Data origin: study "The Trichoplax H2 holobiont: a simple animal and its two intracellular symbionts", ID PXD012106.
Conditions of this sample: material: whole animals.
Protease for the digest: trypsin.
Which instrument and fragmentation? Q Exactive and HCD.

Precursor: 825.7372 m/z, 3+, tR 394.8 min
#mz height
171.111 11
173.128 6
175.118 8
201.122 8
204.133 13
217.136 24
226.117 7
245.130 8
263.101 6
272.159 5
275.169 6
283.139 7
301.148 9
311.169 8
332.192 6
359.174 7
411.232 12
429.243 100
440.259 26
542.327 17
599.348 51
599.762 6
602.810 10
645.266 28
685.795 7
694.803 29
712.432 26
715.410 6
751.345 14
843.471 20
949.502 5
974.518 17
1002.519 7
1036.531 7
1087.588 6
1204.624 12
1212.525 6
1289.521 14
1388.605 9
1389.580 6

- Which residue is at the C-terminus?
  K, that is, lysine.

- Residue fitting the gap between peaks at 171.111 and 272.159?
  Peak-to-peak difference 101.048; matches threonine (T), residue mass 101.048.

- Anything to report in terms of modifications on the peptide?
  The answer is yes: carbamidomethylation on C11.

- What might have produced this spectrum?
  AVTGPTKDDDC[Carbamidomethyl]EVLMMIGLPGAGK
Match confidence: 99%

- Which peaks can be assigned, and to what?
  b(2) (171.11), internal VT-CO (173.13), internal VT (201.12), y(2) (204.13), internal LM-CO (217.14), internal PGA (226.12), internal LM (245.13), b(3) (272.16), y(3) (275.17), internal PGAG (283.14), b(4)-H2O (311.17), y(4) (332.19), y(5) (429.24), y(6) (542.33), y(7) (599.35), b(12)++ (645.27), b(13)-H2O++ (685.80), b(13)++ (694.80), y(8) (712.43), b(14)++ (751.35), y(9) (843.47), y(10) (974.52), y(11) (1087.59), b(12) (1289.52), b(13) (1388.61)

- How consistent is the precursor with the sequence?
  The calculated m/z equals 825.7358; accordingly, the error equals +1.7 ppm.

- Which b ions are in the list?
  b2, b3, b12, b13 and b14.

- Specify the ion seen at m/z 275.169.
  The peak at m/z 275.169 is y(3): the last 3 residues (AGK), charge 1+.

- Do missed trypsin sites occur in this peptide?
  1; cleavage was missed after K7.